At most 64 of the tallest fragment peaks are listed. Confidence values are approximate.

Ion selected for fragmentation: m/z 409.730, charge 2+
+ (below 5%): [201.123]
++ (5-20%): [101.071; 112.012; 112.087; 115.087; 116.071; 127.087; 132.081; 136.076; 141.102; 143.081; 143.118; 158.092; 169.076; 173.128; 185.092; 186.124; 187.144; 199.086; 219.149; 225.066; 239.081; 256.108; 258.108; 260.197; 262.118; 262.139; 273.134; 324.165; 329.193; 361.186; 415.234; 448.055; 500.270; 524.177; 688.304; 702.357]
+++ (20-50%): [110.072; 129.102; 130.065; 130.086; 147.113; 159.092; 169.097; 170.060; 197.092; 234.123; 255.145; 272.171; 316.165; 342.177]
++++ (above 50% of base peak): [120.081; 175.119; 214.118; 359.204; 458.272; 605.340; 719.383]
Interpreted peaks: y1+ +R (175.119); y2+ +P (272.171); y3+ +S (359.204); y4+ +V (458.272); y5+ +F (605.340); y6+ +N (719.383); b2+ +VN (214.118); b3+ +F (361.186); y1-NH3+ (158.092); y2-NH3+ (255.145); y3-NH3+ (342.177); y6-NH3+ (702.357); b2-NH3+ (197.092); a2+ (186.124); internal SP (185.092); internal NF-CO (234.123); internal NF (262.118); imm. R-NH3 (112.087); imm. F (120.081)
Top candidate: VNFVSPR
Conf.: very high
PTMs: none
Calculated mass: 817.4446 Da
Bonds covered: 6 of 6
Measured neutral mass: 817.445 Da
Cleavage: one end was not made by the enzyme
Order taken from the database: none

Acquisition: Species: Synechococcus elongatus PCC 7942 = FACHB-805. Sample conditions: strain: PCC 7942; material: isolated thylakoid membranes; genotype: wild type; medium: BG11; treatment: growth light (40 µmol photons m-2 s-1); time: 14 days. Proteolysis: trypsin. Spectrometer: Q Exactive.